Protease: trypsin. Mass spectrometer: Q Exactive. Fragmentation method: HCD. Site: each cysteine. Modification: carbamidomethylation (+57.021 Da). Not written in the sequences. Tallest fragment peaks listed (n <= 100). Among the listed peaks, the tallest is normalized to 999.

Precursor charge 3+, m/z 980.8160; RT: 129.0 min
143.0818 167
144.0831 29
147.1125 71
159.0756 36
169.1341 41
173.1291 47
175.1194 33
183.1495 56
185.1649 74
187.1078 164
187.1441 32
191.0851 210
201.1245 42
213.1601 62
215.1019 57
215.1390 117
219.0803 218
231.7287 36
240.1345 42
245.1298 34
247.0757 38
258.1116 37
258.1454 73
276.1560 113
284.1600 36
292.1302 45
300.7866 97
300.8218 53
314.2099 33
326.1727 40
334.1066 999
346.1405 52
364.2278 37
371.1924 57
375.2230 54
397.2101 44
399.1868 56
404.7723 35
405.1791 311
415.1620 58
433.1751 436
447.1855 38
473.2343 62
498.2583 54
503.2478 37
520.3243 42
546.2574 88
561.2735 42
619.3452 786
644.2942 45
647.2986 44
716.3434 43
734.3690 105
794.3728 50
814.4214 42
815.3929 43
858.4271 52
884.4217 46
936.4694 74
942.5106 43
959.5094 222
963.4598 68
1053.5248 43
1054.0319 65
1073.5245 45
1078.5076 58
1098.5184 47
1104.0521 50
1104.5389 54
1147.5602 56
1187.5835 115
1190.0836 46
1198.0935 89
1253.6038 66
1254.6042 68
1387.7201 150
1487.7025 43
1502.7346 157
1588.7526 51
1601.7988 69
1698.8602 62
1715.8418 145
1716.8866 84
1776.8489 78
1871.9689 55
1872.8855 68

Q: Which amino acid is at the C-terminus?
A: The residue is lysine (K).

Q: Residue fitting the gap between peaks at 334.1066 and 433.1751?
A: Gap of 99.0685 observed, consistent with residue mass 99.0684 for valine (V).

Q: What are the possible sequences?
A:
* SMDVITSTSFGVNVDSLNNPKDPFVEK (prob. 99%)

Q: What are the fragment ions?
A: 147.1125 = y1, 173.1291 = internal SL-CO, 185.1649 = internal VI-CO, 187.1078 = internal DV-CO, 187.1441 = internal IT-CO, 191.0851 = a2, 201.1245 = internal SL, 213.1601 = internal VI, 215.1019 = internal DV, 215.1390 = internal IT, 219.0803 = b2, 245.1298 = internal PF, 247.0757 = internal MD, 258.1454 = y2-H2O, 276.1560 = y2, 292.1302 = internal SFG, 334.1066 = b3, 346.1405 = internal MDV, 375.2230 = y3, 405.1791 = a4, 415.1620 = b4-H2O, 433.1751 = b4, 473.2343 = internal PFVE, 546.2574 = b5, 619.3452 = y5, 647.2986 = b6, 734.3690 = y6, 858.4271 = y15(2+), 936.4694 = y17(2+), 942.5106 = y8-NH3, 959.5094 = y8, 1053.5248 = y19(2+), 1054.0319 = y19(2+) M+1, 1104.0521 = b21(2+), 1147.5602 = y21(2+), 1187.5835 = y10, 1198.0935 = y22(2+), 1387.7201 = y12, 1502.7346 = y13, 1601.7988 = y14, 1698.8602 = y15-NH3, 1715.8418 = y15, 1871.9689 = y17